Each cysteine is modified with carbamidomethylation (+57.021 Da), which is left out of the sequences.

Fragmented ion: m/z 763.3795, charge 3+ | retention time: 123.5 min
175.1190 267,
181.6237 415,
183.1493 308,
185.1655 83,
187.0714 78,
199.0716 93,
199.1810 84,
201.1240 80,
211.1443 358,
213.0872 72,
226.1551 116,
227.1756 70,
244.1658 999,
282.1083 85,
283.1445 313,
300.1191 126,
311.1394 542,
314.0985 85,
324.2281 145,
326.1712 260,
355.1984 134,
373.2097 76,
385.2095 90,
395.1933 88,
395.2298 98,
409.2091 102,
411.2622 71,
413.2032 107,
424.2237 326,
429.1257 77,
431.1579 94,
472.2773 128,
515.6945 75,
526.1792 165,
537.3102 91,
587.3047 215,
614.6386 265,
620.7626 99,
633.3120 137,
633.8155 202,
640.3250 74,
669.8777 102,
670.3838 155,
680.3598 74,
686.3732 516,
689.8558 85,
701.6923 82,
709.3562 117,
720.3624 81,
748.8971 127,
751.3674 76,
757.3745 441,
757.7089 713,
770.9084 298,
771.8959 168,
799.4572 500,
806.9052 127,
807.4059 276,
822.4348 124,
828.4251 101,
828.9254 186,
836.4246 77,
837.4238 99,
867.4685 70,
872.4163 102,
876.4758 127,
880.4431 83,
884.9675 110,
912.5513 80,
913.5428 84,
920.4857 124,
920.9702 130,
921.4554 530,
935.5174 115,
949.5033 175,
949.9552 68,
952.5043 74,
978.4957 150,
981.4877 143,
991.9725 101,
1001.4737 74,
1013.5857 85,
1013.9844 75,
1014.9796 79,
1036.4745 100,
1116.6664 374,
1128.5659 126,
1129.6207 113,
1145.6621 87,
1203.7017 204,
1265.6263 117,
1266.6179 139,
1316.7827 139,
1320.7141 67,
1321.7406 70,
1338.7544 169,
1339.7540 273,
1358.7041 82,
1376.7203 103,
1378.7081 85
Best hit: EGFDALDPFLPILISNYTPK with a calcium ion in place of two protons (+37.947 Da) (unlocalised) [uncertain]
Precursor neutral mass: 2287.117 Da
Peak annotations: 244.1658 -> y2; 757.7089 -> prec-17^3+; 757.3745 -> prec-18^3+; 828.9254 -> y14^2+ 13C; 920.4857 -> y16^2+; 822.4348 -> y7; 709.3562 -> y6; 226.1551 -> y2-18; 935.5174 -> y8; 884.9675 -> y15^2+; 828.4251 -> y14^2+; 431.1579 -> b4-18; 1145.6621 -> y10; 720.3624 -> y19^3+; 187.0714 -> b2

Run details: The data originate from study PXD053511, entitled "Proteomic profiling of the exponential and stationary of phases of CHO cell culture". The origin of the sample is Cricetulus griseus. Recorded for this sample: strain: CHO-K1GS (non-antibody producing); material: cell pellet; medium: CD FortiCHO with 4 mM L-glutamine; treatment: cycloheximide before harvest; dose: 100 µg/ml for 5 min; time: 96 h (exponential phase). Protease for the digest: trypsin. Instrument = Orbitrap Eclipse; fragmentation = HCD.